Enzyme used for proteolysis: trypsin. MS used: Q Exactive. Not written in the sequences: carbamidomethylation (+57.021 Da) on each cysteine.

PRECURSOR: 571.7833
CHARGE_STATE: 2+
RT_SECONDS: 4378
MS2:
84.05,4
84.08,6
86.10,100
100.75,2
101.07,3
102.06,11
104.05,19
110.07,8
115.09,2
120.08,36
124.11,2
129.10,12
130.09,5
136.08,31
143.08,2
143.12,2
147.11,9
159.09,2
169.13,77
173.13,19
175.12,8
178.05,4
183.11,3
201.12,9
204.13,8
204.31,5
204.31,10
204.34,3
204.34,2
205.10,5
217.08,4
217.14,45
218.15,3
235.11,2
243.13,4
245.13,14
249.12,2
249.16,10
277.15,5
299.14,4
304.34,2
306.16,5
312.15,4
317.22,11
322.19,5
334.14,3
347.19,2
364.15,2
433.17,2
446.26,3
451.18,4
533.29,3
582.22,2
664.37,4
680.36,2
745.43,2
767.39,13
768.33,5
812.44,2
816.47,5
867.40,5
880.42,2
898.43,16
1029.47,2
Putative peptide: LMMSFSEIGK
Reliability: confident
Mods: none; Molecular formula: C50H83N11O15S2; Calculated mass: 1141.5512 Da; Mass error: +0.8 ppm; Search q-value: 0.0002; Precursor neutral mass: 1141.552 Da
Ions assigned:
ion	m/z
imm. E-H2O	84.05
imm. K-NH3	84.08
imm. L/I	86.10
imm. E	102.06
imm. M	104.05
imm. F	120.08
y1-H2O	129.10
y1-NH3	130.09
y1	147.11
y2	204.13
internal SE	217.08
a2	217.14
internal SF	235.11
internal EI	243.13
b2	245.13
y3	317.22
internal FSE	364.15
y4	446.26
internal SFSE	451.18
y5	533.29
y6	680.36
y7	767.39
y8-H2O	880.42
y8	898.43
y9	1029.47